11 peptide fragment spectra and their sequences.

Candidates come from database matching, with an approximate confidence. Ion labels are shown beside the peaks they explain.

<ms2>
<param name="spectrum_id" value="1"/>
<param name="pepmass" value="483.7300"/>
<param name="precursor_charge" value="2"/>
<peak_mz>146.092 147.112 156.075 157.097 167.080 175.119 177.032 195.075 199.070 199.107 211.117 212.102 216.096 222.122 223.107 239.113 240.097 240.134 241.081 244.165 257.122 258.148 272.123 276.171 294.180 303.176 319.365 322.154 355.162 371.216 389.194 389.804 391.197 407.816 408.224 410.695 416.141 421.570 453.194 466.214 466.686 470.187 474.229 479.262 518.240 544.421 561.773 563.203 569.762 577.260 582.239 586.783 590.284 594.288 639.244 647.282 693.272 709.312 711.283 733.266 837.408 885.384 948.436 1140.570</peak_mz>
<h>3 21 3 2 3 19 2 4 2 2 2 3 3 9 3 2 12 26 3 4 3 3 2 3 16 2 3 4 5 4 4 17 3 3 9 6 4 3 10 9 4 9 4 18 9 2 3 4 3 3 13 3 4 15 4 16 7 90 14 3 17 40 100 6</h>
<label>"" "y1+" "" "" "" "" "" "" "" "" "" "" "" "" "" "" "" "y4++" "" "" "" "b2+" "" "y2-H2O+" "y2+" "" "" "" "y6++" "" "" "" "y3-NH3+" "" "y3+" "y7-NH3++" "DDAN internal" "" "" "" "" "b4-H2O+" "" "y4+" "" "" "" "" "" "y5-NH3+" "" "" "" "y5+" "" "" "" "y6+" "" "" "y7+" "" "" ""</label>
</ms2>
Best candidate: EKDDANFK
Reliability: 0.99
Precursor neutral mass: 965.445 Da

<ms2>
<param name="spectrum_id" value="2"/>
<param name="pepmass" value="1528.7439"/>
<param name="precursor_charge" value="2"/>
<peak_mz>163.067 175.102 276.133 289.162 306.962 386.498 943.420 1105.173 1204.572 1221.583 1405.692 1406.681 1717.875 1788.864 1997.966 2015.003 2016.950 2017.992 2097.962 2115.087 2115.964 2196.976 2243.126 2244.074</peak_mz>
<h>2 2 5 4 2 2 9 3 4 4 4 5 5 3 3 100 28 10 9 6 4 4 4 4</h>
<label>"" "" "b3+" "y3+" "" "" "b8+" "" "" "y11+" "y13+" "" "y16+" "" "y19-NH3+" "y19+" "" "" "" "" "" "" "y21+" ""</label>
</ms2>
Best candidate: GFAFVEYEVPEAAQLALEQMNSVMLGGR
Reliability: 0.90
Precursor neutral mass: 3055.473 Da

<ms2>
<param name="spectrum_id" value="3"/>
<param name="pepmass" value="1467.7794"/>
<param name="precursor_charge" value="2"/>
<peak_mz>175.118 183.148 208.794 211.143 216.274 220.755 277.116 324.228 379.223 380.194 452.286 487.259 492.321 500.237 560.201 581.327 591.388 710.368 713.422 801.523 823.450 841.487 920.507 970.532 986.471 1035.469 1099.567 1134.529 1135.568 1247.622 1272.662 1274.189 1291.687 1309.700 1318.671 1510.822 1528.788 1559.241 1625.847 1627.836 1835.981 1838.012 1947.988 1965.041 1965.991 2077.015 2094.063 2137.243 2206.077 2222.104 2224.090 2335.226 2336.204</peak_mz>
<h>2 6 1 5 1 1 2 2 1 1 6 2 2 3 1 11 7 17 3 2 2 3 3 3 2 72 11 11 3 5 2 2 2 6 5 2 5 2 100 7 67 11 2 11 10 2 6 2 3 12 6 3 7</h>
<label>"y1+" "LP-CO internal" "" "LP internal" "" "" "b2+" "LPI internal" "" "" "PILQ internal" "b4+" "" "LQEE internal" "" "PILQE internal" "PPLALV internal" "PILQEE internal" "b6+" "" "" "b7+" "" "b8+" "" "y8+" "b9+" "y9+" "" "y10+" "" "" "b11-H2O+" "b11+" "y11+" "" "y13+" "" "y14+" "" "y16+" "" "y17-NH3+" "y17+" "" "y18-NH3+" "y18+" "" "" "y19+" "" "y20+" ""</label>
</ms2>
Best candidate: EFLPILQEEPLPPLALVPFTEEEQR
Reliability: 0.98
Precursor neutral mass: 2933.544 Da

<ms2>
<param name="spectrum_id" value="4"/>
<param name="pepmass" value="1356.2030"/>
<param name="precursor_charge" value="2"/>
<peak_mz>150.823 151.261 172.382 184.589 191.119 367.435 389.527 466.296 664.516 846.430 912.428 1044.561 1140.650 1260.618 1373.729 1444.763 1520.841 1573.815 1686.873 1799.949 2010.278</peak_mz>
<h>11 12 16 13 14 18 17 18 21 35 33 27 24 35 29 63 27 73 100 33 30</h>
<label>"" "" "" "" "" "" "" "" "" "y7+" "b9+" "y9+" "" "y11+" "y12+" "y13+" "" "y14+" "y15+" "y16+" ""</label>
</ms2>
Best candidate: EGSPLEDLALLEALSEVVQNTENLK
Reliability: 0.90
Precursor neutral mass: 2710.391 Da

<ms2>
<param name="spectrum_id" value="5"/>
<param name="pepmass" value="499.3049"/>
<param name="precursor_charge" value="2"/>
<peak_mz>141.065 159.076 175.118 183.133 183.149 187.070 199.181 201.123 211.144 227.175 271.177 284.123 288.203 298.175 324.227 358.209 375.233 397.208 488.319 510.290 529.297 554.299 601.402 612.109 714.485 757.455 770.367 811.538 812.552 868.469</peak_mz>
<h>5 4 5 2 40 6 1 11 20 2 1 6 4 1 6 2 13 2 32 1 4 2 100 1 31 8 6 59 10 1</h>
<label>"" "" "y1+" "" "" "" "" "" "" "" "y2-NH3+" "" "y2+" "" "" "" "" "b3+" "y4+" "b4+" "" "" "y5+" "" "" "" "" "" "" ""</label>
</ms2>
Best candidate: [Acetyl]-EKPLTVLR
Reliability: 0.90
Precursor neutral mass: 996.595 Da

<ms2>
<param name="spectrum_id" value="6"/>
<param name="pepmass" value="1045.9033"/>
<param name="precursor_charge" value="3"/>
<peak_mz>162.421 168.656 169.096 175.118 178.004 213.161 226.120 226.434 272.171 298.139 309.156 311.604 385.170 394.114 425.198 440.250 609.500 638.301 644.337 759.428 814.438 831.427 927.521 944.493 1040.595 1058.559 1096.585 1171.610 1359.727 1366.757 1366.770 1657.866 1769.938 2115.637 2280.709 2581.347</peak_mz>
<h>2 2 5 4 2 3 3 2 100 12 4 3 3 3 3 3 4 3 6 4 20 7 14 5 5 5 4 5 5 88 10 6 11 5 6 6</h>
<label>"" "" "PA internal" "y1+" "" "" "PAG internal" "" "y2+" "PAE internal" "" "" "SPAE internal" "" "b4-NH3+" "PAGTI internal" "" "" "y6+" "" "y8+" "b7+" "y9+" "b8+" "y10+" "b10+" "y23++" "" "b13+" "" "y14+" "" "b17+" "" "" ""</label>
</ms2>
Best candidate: QEAIFELLGGITSPAEIPAGTILGLTVGDPR
Reliability: 0.90
Precursor neutral mass: 3134.688 Da

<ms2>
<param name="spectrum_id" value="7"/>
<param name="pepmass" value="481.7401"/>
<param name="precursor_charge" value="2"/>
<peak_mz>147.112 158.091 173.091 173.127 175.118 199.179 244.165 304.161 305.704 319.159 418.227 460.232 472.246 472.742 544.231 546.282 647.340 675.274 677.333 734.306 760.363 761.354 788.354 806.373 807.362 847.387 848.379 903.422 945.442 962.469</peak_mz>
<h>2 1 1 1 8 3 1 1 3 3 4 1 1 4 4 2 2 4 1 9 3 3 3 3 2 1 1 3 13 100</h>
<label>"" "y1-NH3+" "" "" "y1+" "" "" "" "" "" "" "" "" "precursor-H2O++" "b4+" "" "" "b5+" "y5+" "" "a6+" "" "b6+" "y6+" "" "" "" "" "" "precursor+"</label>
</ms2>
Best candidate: REEEMIR
Reliability: 0.99
Precursor neutral mass: 961.466 Da

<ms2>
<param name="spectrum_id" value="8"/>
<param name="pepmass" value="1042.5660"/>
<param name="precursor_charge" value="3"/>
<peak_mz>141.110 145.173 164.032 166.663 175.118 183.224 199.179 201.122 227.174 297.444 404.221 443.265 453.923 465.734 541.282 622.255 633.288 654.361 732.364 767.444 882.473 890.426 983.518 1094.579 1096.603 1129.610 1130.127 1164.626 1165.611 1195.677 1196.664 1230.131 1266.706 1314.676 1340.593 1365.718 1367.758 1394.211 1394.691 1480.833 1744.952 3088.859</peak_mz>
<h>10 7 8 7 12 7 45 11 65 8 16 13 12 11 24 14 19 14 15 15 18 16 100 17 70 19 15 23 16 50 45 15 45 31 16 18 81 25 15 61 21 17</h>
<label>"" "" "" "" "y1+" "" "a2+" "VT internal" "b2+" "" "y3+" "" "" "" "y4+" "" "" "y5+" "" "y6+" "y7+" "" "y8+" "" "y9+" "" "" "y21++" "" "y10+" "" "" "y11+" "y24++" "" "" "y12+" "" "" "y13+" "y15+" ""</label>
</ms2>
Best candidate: LLLGTGNEAAENVVTYLTAVLTDLLHTQR
Reliability: 0.99
Precursor neutral mass: 3124.676 Da

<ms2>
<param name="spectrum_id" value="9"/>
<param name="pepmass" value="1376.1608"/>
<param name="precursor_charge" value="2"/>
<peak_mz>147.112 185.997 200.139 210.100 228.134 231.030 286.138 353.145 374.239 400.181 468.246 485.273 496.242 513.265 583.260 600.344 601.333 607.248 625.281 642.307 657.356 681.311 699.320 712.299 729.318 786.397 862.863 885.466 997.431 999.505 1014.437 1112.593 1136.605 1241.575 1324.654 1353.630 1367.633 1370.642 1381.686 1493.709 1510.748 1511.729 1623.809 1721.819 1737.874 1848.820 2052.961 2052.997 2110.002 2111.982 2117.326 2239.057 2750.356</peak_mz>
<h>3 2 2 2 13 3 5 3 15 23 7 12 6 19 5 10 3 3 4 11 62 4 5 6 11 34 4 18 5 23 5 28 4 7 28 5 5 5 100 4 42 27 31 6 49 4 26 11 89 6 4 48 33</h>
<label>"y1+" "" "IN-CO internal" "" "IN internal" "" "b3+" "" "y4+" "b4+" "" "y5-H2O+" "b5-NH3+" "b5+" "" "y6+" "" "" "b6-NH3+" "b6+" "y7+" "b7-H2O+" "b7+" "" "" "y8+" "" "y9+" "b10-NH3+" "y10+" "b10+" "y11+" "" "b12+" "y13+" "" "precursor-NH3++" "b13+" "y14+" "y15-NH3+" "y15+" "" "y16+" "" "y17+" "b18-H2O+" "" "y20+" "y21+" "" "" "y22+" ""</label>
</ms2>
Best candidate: GDINIEGPSMNIEGPDLNVEGPEGGLK
Reliability: 0.99
Precursor neutral mass: 2750.307 Da

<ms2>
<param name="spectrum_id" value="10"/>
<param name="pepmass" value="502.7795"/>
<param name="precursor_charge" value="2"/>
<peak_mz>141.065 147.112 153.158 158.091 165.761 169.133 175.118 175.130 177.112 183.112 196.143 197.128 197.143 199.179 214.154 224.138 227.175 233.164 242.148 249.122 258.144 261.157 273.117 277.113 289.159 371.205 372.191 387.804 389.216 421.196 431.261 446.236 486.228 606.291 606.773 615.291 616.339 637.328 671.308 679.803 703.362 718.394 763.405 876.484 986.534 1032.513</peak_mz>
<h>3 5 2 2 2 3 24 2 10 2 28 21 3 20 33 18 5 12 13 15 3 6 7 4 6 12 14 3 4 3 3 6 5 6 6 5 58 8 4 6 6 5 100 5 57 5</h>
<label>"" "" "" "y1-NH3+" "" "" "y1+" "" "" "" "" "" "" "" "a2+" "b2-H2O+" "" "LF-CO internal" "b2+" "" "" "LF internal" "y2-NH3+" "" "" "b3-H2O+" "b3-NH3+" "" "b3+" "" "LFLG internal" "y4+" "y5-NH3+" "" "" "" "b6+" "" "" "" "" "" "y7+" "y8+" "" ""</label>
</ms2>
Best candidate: QLFLGGVDR
Reliability: 0.99
Precursor neutral mass: 1003.544 Da

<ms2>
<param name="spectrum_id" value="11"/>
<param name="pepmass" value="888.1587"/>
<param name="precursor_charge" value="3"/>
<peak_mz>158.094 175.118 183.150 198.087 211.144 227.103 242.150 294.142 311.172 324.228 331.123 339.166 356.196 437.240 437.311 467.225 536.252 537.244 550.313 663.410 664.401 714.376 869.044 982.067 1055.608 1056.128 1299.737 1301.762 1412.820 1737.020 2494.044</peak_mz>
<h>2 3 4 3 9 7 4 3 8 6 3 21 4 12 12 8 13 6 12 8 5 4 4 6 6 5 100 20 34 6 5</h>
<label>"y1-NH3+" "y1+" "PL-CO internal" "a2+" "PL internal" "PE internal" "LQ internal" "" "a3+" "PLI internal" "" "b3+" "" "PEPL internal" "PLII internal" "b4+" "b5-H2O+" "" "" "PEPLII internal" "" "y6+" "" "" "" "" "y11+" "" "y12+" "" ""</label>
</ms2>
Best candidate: [Gln->pyro-Glu]-QNLQSFPEPLIIPVLYLTSLTHR
Reliability: 0.90
Precursor neutral mass: 2661.454 Da

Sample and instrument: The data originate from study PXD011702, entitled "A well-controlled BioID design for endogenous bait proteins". Sample organism: Homo sapiens. Proteins were proteolysed with trypsin. MS used: Q Exactive. Fragment peaks have been charge-reduced to 1+ wherever their charge could be determined.